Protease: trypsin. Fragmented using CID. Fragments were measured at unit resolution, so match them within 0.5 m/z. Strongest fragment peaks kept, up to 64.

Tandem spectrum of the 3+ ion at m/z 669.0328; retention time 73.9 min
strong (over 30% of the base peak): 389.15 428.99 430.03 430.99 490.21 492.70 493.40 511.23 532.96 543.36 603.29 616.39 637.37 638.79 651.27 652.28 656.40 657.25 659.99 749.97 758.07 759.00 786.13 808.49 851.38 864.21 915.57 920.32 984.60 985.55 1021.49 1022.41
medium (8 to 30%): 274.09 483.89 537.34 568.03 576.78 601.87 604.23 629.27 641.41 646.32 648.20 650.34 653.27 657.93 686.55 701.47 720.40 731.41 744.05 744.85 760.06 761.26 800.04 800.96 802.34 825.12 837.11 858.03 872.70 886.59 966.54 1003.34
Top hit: FIASEGDTVTPGTIVAIVSK
Match probability: 90%
Modifications: none; Calculated mass: 2004.0779 Da; Matched intensity: 24%; Bond coverage: 7 of 19; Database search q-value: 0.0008; Neutral mass: 2004.077 Da; Order not shown by the fragments: F1-D7, T8-V9, P11-T13, V15-I17, S19-K20
Peaks accounted for: 492.70 -> y10++, 511.23 -> b10++, 543.36 -> y11++, 616.39 -> y6, 638.79 -> b13++, 686.55 -> b14-H2O++, 720.40 -> b7, 837.11 -> b17++, 886.59 -> b18++, 920.32 -> b9, 984.60 -> y10, 985.55 -> y10 M+1, 1021.49 -> b10, 1022.41 -> b10 M+1